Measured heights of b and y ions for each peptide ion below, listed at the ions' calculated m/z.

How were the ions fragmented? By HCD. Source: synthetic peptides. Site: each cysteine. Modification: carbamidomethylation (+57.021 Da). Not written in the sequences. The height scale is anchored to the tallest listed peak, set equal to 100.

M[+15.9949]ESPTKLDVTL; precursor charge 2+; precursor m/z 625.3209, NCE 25
132.102 / 17 = y1
233.150 / 100 = y2
277.085 / 65 = b2
332.218 / 4 = y3
364.117 / 38 = b3
443.766 / 2 = y8^2
459.715 / 23 = b8^2
461.170 / 2 = b4
487.282 / 2 = y9^2
509.250 / 30 = b9^2
559.774 / 74 = b10^2
562.218 / 5 = b5
688.424 / 3 = y6
690.313 / 4 = b6
803.397 / 7 = b7
886.524 / 57 = y8
918.424 / 27 = b8
973.556 / 39 = y9
1017.492 / 91 = b9
1102.599 / 3 = y10
1118.540 / 18 = b10

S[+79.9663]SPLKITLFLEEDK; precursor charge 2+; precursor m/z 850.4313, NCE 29
147.113 / 22 = y1
262.140 / 27 = y2
391.182 / 17 = y3
520.225 / 29 = y4
618.348 / 16 = y10^2
633.309 / 22 = y5
706.354 / 14 = b6
719.865 / 30 = b12^2
723.416 / 87 = y12^2
766.932 / 26 = y13^2
780.377 / 38 = y6
893.461 / 25 = y7
994.509 / 93 = y8
1107.593 / 100 = y9
1235.688 / 25 = y10
1348.772 / 44 = y11

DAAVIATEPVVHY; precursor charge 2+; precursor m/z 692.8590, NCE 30
187.071 / 36 = b2
258.108 / 100 = b3
319.140 / 34 = y2
357.177 / 45 = b4
418.208 / 9 = y3
470.261 / 7 = b5
541.298 / 2 = b6
614.330 / 29 = y5
844.420 / 16 = y7
915.457 / 32 = y8
1028.541 / 33 = y9
1127.609 / 6 = y10

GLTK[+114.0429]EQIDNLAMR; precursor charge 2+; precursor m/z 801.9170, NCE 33
171.113 / 18 = b2
175.119 / 25 = y1
306.159 / 10 = y2
377.197 / 18 = y3
604.324 / 31 = y5
643.341 / 9 = b5
666.340 / 13 = y10^2
716.864 / 13 = y11^2
719.350 / 51 = y6
832.435 / 54 = y7
960.493 / 67 = y8
1089.536 / 100 = y9
1331.674 / 12 = y10

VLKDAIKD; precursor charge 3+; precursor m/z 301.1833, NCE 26
134.045 / 14 = y1
213.160 / 3 = b2
228.644 / 2 = b4^2
262.140 / 82 = y2
345.195 / 53 = y6^2
375.224 / 20 = y3
401.737 / 58 = y7^2
446.261 / 18 = y4
527.319 / 3 = b5
561.288 / 100 = y5
689.383 / 45 = y6

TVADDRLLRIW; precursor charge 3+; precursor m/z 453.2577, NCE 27
201.123 / 6 = b2
428.779 / 3 = y6^2
486.293 / 26 = y7^2
543.806 / 5 = y8^2
579.325 / 100 = y9^2
628.859 / 13 = y10^2

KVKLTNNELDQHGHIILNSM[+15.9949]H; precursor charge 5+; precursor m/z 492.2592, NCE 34
156.077 / 100 = y1
228.171 / 9 = b2
303.112 / 15 = y2
309.139 / 5 = y5^2
342.724 / 1 = b6^2
356.266 / 4 = b3
390.144 / 31 = y3
399.745 / 3 = b7^2
464.267 / 15 = b8^2
469.350 / 4 = b4
474.256 / 1 = b12^3
493.263 / 2 = b13^3
504.187 / 57 = y4
510.921 / 2 = y13^3
519.263 / 4 = y9^2
520.809 / 4 = b9^2
538.950 / 53 = b14^3
570.397 / 3 = b5
576.644 / 6 = b15^3
578.322 / 8 = b10^2
587.793 / 4 = y10^2
614.339 / 3 = b16^3
617.271 / 56 = y5
684.440 / 3 = b6
709.336 / 3 = y12^2
710.881 / 4 = b12^2
730.355 / 14 = y6
739.392 / 15 = b13^2
765.878 / 3 = y13^2
807.921 / 48 = b14^2
843.439 / 2 = y7
864.463 / 7 = b15^2
927.526 / 3 = b8
1155.637 / 3 = b10

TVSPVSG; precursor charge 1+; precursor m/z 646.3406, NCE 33
163.071 / 7 = y2
201.123 / 17 = b2
262.140 / 10 = y3
288.155 / 18 = b3
359.193 / 100 = y4
385.208 / 12 = b4
446.225 / 53 = y5
484.277 / 9 = b5

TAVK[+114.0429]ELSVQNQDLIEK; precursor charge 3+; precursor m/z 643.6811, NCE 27
147.113 / 15 = y1
173.092 / 80 = b2
272.160 / 11 = b3
276.155 / 27 = y2
389.239 / 19 = y3
422.232 / 3 = b7^2
430.230 / 4 = y7^2
471.766 / 3 = b8^2
494.259 / 21 = y8^2
502.324 / 15 = y4
514.298 / 9 = b4
535.796 / 2 = b9^2
543.793 / 10 = y9^2
587.309 / 6 = y10^2
617.350 / 28 = y5
643.341 / 23 = b5
714.360 / 4 = b12^2
745.409 / 26 = y6
756.425 / 20 = b6
829.441 / 51 = y13^2
843.457 / 37 = b7
859.452 / 100 = y7
878.976 / 59 = y14^2
914.494 / 6 = y15^2
942.525 / 16 = b8
987.511 / 70 = y8
1070.584 / 6 = b9
1086.579 / 14 = y9
1173.611 / 19 = y10
1286.695 / 9 = y11
1415.738 / 11 = y12

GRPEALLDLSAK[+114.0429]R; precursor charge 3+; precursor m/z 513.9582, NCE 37
175.119 / 16 = y1
214.130 / 8 = b2
256.135 / 4 = b5^2
288.167 / 2 = y4^2
312.677 / 5 = b6^2
344.709 / 2 = y5^2
369.219 / 4 = b7^2
402.222 / 1 = y6^2
417.257 / 9 = y2
426.732 / 1 = b8^2
440.225 / 18 = b4
483.274 / 12 = b9^2
488.294 / 30 = y3
511.262 / 60 = b5
575.326 / 100 = y4
624.346 / 99 = b6
688.410 / 43 = y5
737.430 / 11 = b7
803.437 / 56 = y6
852.457 / 72 = b8
916.521 / 8 = y7
965.541 / 2 = b9